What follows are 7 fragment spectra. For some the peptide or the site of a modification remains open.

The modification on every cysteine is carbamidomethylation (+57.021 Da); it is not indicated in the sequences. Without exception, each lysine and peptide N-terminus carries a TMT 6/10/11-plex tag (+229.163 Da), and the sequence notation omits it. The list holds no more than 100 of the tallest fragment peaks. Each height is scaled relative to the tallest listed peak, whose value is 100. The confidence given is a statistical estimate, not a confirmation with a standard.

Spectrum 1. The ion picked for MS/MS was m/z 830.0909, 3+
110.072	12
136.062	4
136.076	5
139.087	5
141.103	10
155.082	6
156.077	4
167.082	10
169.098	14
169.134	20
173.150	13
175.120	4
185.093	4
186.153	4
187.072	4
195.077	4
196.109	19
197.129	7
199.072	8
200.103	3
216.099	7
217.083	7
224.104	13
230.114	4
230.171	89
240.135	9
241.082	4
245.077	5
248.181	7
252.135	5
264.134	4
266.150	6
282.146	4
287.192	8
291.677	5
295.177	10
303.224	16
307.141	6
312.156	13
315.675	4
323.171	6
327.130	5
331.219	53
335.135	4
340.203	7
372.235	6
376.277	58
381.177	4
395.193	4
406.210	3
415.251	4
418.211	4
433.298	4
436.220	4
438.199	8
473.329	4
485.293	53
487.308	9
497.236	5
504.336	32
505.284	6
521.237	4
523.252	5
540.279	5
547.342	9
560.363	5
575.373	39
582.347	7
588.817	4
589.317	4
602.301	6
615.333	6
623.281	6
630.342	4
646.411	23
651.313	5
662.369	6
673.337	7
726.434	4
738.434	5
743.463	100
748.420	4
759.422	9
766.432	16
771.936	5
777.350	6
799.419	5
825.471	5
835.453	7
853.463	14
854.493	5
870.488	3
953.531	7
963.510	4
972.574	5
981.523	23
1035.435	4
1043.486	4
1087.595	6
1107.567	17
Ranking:
1. TPGPPSSQGS(+79.97)PVDTQPAAQK	high
Matched intensity: 71%
Protein's organism: Mus musculus
Neutral mass: 2487.251 Da
Assigned peaks: PA-CO internal 141.103; PG internal 155.082; PS-H2O internal 167.082; PA internal 169.098; PV-CO internal 169.134; PS internal 185.093; PV internal 197.129; DT-H2O internal 199.072; AQ internal 200.103; SQ internal 216.099; DT internal 217.083; TQ internal 230.114; intact tag 230.171; PAA internal 240.135; PGP internal 252.135; PPS-H2O internal 264.134; PPS internal 282.146; a1 303.224; PVD internal 312.156; b1 331.219; y5++ 372.235; y1 376.277; PGPPS internal 436.220; b3 485.293; y2-NH3 487.308; PPSSQ internal 497.236; y2 504.336; PGPPSS internal 523.252; y3 575.373; b4 582.347; y4 646.411; y5-NH3 726.434; a6 738.434; y5 743.463; b6-H2O 748.420; b6 766.432; a7 825.471; b7-H2O 835.453; b7 853.463; y6-NH3 854.493; a8 953.531; b8-H2O 963.510; y7 972.574; b8 981.523; y8 1087.595; b10-H3PO4 1107.567

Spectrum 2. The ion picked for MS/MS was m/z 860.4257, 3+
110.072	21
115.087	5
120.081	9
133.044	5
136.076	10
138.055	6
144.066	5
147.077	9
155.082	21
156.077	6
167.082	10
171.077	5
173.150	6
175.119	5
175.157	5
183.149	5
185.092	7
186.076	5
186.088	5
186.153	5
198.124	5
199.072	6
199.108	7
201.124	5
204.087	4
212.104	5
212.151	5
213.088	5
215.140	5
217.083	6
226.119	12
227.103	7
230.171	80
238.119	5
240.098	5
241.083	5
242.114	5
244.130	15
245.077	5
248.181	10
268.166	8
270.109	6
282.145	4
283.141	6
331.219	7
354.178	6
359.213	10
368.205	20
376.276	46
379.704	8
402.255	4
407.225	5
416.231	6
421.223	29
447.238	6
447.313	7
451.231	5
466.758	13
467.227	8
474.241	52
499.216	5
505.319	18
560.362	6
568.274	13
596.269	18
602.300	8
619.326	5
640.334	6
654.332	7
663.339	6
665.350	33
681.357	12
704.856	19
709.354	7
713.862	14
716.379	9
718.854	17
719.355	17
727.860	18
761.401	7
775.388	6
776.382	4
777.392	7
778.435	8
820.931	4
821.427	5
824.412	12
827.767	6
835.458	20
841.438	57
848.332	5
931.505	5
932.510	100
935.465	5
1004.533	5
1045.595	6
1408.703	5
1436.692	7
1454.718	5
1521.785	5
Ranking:
1. EDQRT(+79.97)PPSGQEIPGLCEK	high
Matched intensity: 59%
Protein's organism: Mus musculus
Neutral mass: 2578.255 Da
Assigned peaks: immonium C(cam) 133.044; PG internal 155.082; PS-H2O internal 167.082; PS internal 185.092; GQ internal 186.088; intact tag 230.171; PSG internal 242.114; IPG internal 268.166; PPS internal 282.145; a1 331.219; b1 359.213; y1 376.276; b4++ 379.704; b5-H3PO4++ 421.223; y6++ 466.758; PPSGQ internal 467.227; b2 474.241; PSGQE internal 499.216; y2 505.319; PPSGQE internal 596.269; b3 602.300; b10-H3PO4++ 654.332; y3 665.350; b11-H3PO4++ 718.854; b11-H3PO4++ isotope 719.355; y4-NH3 761.401; b12-H3PO4++ 775.388; y4 778.435; y13++ 820.931; y13++ isotope 821.427; p-H3PO4+++ 827.767; y5 835.458; b5-H3PO4 841.438; y6 932.510; y16-H3PO4++ 1004.533; y7 1045.595; b11-H3PO4 1436.692

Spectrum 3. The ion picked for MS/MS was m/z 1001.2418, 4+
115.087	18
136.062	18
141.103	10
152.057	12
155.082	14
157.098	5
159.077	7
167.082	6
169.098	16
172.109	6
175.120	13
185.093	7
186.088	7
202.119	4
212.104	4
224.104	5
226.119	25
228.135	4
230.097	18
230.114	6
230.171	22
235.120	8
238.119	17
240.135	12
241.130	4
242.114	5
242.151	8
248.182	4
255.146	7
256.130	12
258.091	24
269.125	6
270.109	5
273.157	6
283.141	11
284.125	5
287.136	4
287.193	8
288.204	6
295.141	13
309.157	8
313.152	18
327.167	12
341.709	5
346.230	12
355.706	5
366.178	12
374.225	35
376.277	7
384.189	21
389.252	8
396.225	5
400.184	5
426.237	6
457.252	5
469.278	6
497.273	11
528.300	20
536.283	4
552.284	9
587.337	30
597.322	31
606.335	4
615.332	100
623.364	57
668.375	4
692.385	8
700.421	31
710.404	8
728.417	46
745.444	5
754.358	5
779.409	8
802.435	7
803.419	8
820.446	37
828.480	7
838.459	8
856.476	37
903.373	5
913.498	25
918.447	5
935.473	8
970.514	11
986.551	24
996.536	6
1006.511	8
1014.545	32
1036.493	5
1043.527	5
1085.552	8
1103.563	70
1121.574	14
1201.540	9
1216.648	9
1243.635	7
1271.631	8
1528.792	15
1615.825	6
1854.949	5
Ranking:
1. GSPGSIQGTPCPGTQLGPQPAASPSQLPADQS(+79.97)PHTLR	high
Matched intensity: 84%
Protein's organism: Mus musculus
Neutral mass: 4000.938 Da
Assigned peaks: PA-CO internal 141.103; PG internal 155.082; SP-CO internal 157.098; GT internal 159.077; SP-H2O internal 167.082; PA internal 169.098; y1 175.120; SP internal 185.093; QG internal 186.088; TQ-CO internal 202.119; TQ-H2O internal 212.104; SPG-H2O internal 224.104; PQ internal 226.119; PC-CO internal 230.097; TQ internal 230.114; intact tag 230.171; PH internal 235.120; GTP-H2O internal 238.119; PAA internal 240.135; SPG internal 242.114; IQ internal 242.151; y4-NH3++ 255.146; GTP internal 256.130; PC internal 258.091; QGT-H2O internal 269.125; GPQ internal 283.141; PAD internal 284.125; QGT internal 287.136; b1 287.193; y2 288.204; PSQ-H2O internal 295.141; PSQ internal 313.152; PAAS internal 327.167; a2 346.230; b2 374.225; QGTP internal 384.189; y3 389.252; QLGP internal 396.225; SPSQ internal 400.184; PSQL internal 426.237; PGTQL internal 497.273; b4 528.300; y10-H3PO4++ 552.284; a5 587.337; b5-H2O 597.322; y5-NH3 606.335; b5 615.332; y5 623.364; y6-H3PO4 692.385; a6 700.421; b6-H2O 710.404; b6 728.417; y7-H3PO4 820.446; a7 828.480; b7-H2O 838.459; b7 856.476; b8 913.498; y8-H3PO4 935.473; a9 986.551; b9-H2O 996.536; y9-H3PO4 1006.511; b9 1014.545; y10-H3PO4 1103.563; y10 1201.540; y11-H3PO4 1216.648; a11 1243.635; b11 1271.631; y14-H3PO4 1528.792; y15-H3PO4 1615.825; y18-H3PO4 1854.949

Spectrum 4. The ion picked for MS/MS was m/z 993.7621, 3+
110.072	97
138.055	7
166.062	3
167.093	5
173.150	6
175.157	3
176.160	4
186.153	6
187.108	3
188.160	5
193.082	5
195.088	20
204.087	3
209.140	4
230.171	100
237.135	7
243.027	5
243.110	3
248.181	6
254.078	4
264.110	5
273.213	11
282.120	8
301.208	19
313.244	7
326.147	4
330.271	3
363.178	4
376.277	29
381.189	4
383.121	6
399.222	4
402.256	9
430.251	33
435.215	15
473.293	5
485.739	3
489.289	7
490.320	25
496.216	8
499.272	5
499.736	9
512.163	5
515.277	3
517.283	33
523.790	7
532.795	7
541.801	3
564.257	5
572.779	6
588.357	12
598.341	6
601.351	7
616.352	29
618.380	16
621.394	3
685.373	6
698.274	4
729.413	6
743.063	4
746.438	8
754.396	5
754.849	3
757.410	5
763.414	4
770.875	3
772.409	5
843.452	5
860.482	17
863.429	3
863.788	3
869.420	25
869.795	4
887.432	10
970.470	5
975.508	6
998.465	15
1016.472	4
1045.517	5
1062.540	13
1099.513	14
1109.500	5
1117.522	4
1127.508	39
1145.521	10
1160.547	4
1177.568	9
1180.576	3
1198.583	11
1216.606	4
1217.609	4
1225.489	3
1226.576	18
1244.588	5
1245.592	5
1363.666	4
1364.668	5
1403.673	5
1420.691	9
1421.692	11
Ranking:
1. AESVSS(+79.97)DEEVHGS(+79.97)VDSDNQQNK	low
2. AESVS(+79.97)SDEEVHGS(+79.97)VDSDNQQNK	low
Protein's organism: Mus musculus
Neutral mass: 2978.264 Da
Assigned peaks, taking the likeliest candidate: immonium H 110.072; HG-CO internal 167.093; SV internal 187.108; HG internal 195.088; VH-CO internal 209.140; intact tag 230.171; VH internal 237.135; NQ internal 243.110; a1 273.213; b1 301.208; y1 376.277; a2 402.256; b2 430.251; y2-NH3 473.293; a3 489.289; y2 490.320; b3-H2O 499.272; b3 517.283; a4 588.357; b4-H2O 598.341; y3-NH3 601.351; b4 616.352; y3 618.380; b5-H2O 685.373; y4-NH3 729.413; y4 746.438; b6-H3PO4 772.409; y5-NH3 843.452; y5 860.482; b7-H3PO4 887.432; y6 975.508; b8-H3PO4 1016.472; y7-NH3 1045.517; y7 1062.540; b9-H3PO4 1145.521; y8-NH3 1160.547; y8 1177.568; b9-H2O 1225.489; b10-H3PO4 1244.588; b10-H3PO4 isotope 1245.592

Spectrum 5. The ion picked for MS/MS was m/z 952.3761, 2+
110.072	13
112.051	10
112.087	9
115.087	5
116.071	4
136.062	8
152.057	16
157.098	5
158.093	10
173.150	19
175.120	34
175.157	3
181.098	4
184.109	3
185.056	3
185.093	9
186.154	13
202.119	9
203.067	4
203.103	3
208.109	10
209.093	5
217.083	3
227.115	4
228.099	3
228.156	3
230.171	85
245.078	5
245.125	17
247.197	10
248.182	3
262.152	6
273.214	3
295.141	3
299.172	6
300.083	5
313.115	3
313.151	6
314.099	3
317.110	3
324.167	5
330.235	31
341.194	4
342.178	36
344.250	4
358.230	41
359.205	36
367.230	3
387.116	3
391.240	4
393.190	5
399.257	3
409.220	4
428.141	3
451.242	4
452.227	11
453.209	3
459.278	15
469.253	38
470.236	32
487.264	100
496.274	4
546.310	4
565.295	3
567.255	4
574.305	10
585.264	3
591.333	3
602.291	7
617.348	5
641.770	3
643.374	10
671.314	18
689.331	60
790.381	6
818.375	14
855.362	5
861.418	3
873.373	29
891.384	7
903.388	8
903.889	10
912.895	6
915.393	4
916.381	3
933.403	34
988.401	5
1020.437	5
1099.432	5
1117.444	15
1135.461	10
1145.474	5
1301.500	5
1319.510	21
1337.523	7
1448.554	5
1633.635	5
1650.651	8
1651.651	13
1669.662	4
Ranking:
1. QESDEDSDS(+79.97)DQPSR	high
Matched intensity: 58%
Protein's organism: Mus musculus
Neutral mass: 1902.738 Da
Assigned peaks: immonium R-NH3 112.087; PS-CO internal 157.098; y1-NH3 158.093; y1 175.120; SD-H2O internal 185.056; PS internal 185.093; SD internal 203.067; ES internal 217.083; intact tag 230.171; DE internal 245.078; y2-NH3 245.125; y2 262.152; QPS-H2O internal 295.141; QPS internal 313.151; a1 330.235; y3-H2O 341.194; y3-NH3 342.178; b1 358.230; y3 359.205; a2 459.278; y4-H2O 469.253; a3 546.310; b3 574.305; y5-NH3 585.264; y5 602.291; b4 689.331; a5 790.381; b5 818.375; y8-H3PO4 873.373; p-H3PO4++ 903.388; p-H3PO4++ isotope 903.889; b6-H2O 915.393; b6-NH3 916.381; b6 933.403; y9-H3PO4 988.401; b7 1020.437; b8-H2O 1117.444; b8 1135.461; b10-H3PO4 1319.510; y13-H3PO4 1448.554

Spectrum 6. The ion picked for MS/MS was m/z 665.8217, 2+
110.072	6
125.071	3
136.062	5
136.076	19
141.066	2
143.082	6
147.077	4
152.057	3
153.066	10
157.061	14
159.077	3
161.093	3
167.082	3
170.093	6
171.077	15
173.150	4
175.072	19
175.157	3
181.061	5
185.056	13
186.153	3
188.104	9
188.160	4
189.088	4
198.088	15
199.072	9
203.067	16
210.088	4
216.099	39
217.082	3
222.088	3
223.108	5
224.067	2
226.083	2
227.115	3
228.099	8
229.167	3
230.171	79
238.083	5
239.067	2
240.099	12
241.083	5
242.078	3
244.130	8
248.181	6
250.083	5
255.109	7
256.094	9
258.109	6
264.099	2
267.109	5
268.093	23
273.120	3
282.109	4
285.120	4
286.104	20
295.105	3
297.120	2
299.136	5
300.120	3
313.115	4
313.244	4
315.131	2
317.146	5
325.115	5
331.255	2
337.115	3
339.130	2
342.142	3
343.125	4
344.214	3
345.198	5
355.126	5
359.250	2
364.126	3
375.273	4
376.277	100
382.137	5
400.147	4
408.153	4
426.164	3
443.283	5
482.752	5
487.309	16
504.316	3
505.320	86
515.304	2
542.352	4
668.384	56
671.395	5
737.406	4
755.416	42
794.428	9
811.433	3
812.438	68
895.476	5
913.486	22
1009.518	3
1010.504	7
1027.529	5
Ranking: unknown
Neutral mass: 1329.629 Da

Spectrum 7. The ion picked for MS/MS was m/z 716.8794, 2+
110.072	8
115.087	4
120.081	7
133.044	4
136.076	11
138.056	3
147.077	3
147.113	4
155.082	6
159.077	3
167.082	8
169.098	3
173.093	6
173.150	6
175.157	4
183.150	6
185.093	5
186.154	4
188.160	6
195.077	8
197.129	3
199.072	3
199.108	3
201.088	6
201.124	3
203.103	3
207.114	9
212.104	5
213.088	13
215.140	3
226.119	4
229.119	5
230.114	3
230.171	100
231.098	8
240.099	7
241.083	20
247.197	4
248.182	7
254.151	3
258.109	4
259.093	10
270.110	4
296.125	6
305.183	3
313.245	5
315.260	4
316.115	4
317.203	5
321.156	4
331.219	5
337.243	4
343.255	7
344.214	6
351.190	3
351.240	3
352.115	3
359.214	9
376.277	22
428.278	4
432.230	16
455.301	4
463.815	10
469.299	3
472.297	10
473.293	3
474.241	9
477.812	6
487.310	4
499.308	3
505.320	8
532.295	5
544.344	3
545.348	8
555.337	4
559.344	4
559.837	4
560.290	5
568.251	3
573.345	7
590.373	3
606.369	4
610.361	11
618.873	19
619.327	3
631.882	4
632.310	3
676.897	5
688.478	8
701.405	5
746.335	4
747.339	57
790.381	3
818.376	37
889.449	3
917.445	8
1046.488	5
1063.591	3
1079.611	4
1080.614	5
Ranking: unknown
Neutral mass: 1431.744 Da

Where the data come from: The sample analysed here came from Mus musculus. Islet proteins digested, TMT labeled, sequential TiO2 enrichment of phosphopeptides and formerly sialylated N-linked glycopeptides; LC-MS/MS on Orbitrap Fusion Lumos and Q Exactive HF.